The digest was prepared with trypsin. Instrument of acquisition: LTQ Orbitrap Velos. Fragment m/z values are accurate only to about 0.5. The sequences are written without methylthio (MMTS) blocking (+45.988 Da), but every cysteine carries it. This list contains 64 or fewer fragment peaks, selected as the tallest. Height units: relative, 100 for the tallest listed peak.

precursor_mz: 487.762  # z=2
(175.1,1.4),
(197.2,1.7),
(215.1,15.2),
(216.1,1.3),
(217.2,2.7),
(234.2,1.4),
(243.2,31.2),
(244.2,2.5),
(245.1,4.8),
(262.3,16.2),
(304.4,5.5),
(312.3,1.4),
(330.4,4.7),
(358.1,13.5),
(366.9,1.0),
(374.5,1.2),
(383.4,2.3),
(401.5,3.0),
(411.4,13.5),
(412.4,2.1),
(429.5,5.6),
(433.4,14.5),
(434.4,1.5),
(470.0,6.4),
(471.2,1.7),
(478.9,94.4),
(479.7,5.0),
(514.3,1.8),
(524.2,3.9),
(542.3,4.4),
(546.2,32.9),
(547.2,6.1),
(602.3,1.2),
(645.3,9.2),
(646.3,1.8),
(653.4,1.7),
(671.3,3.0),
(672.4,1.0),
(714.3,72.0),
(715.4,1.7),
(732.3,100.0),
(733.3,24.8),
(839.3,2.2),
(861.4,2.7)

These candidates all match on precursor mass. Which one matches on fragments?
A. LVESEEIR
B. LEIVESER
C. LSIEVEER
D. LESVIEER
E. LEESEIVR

(D)
Matches (b and y ions) = 4 for A, 7 for B, 6 for C, 13 for D and 5 for E.

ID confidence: 99%
Assignments: 215.1 -> a2, 243.2 -> b2, 433.4 -> y3, 434.4 -> y3 iso1, 478.9 -> parent-H2O++, 524.2 -> b5-H2O, 542.3 -> b5, 546.2 -> y4, 547.2 -> y4 iso1, 645.3 -> y5, 646.3 -> y5 iso1, 653.4 -> b6-H2O, 671.3 -> b6, 672.4 -> b6 iso1, 732.3 -> y6, 733.3 -> y6 iso1, 861.4 -> y7